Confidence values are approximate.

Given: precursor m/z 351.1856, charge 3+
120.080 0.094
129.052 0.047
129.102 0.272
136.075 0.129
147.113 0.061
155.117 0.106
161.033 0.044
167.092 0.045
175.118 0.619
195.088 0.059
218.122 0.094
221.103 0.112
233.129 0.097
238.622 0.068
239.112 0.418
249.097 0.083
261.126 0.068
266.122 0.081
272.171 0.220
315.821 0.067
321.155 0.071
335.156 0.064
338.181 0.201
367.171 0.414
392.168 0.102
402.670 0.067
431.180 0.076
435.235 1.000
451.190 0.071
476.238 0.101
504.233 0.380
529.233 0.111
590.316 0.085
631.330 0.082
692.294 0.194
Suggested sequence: THQHIPYR
Reliability: 0.99
Elemental formula: C47H70N16O12
Intensity explained: 62%
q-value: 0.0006
Measured neutral mass: 1050.535 Da
Peak assignments: y3 = 435.235; y1 = 175.118; b2 = 239.112; b3 = 367.171; b4 = 504.233; y2 = 338.181; imm Y = 136.075; b2-H2O = 221.103; a4 = 476.238; y3^2 = 218.122; internal HQ = 266.122; y2-NH3 = 321.155

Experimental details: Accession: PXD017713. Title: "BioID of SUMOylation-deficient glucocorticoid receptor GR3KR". Sample from Homo sapiens. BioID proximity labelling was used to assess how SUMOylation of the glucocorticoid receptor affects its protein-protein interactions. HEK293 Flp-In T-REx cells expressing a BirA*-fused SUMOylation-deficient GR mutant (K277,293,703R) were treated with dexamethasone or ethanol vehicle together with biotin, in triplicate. Experimental condition: strain: Flp-In 293 T-REx; material: cells; genotype: BirA*-GR3KR SUMOylation-deficient glucocorticoid receptor (K277,293,703R), tetracycline-inducible; treatment: vehicle (ethanol); time: 6 h; extract: Strep-Tactin biotin pull-down. Proteins were cut into peptides with trypsin. Measured on LTQ Orbitrap Elite (HCD).